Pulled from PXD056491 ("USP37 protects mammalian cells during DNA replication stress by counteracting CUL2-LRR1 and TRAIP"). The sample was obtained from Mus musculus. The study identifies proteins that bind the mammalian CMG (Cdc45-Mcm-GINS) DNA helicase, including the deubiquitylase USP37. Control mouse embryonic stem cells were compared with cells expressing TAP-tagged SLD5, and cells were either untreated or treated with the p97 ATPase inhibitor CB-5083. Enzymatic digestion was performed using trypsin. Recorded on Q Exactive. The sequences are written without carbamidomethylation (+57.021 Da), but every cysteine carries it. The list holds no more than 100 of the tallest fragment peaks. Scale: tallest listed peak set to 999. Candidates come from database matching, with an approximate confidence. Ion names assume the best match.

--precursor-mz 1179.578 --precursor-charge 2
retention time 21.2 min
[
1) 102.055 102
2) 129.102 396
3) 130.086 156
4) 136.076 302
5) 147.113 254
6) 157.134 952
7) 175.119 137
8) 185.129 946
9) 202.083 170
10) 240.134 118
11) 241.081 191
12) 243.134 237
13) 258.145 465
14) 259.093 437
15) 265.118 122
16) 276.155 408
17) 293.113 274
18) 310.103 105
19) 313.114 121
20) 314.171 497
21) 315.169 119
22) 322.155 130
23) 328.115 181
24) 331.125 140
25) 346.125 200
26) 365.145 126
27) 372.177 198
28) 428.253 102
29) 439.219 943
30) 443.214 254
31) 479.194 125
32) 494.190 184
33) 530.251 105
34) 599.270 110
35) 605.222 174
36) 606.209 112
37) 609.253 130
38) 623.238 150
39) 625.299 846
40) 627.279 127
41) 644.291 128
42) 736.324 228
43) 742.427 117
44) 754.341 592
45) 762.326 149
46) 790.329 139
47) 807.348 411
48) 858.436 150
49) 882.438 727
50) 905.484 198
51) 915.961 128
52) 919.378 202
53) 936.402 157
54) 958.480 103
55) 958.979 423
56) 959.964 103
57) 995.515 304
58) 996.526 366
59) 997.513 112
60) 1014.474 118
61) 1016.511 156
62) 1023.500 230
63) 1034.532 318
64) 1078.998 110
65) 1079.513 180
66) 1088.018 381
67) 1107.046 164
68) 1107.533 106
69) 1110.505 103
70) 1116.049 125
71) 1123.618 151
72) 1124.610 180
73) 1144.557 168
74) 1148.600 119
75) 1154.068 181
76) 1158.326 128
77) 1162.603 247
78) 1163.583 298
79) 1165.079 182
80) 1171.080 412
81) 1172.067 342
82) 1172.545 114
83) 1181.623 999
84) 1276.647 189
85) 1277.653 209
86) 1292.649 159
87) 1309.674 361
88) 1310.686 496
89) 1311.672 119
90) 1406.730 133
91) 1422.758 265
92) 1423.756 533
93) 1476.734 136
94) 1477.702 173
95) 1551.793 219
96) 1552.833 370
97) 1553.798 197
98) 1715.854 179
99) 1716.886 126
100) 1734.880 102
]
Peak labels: 157.134 -> a2, 185.129 -> b2, 439.219 -> y3, 625.299 -> y4, 882.438 -> y6, 754.341 -> y5, 314.171 -> b3, 1310.686 -> y10 iso1, 258.145 -> y2-18, 259.093 -> internal-EE, 1171.080 -> p-17^2+, 807.348 -> b7, 276.155 -> y2, 129.102 -> y1-18, 996.526 -> y7 iso1, 1309.674 -> y10, 995.515 -> y7, 136.076 -> imm Y, 293.113 -> internal-YE, 1422.758 -> y11, 147.113 -> y1, 443.214 -> b4, 243.134 -> internal-LE, 736.324 -> y5-18, 1551.793 -> y12, 919.378 -> b8-17, 346.125 -> internal-EES, 372.177 -> internal-LEE, 241.081 -> internal-EE-18, 494.190 -> internal-ESNY, 328.115 -> internal-EES-18, 1715.854 -> b15-18, 202.083 -> internal-SN, 1292.649 -> y10-17, 936.402 -> b8, 130.086 -> y1-17, 1123.618 -> y8, 858.436 -> b15-18^2+, 331.125 -> internal-ESN, 790.329 -> b7-17, 1476.734 -> b13, 644.291 -> b6, 365.145 -> internal-SNY, 479.194 -> internal-EWY, 265.118 -> internal-YE-28, 313.114 -> internal-ESN-18, 315.169 -> internal-EGK, 1014.474 -> y16-17^2+, 1078.998 -> y17-17^2+, 530.251 -> b5, 958.480 -> y15^2+, 428.253 -> internal-LEGK, 102.055 -> imm E
Best match: ALEESNYELEGKIKEWYEK, 0.99
Modified residues: none; Molecular formula: C107H160N24O36; Monoisotopic mass: 2357.1427 Da; Explained intensity: 63%; Measured neutral mass: 2357.141 Da; Order not shown by the fragments: A1-L2, E10-G11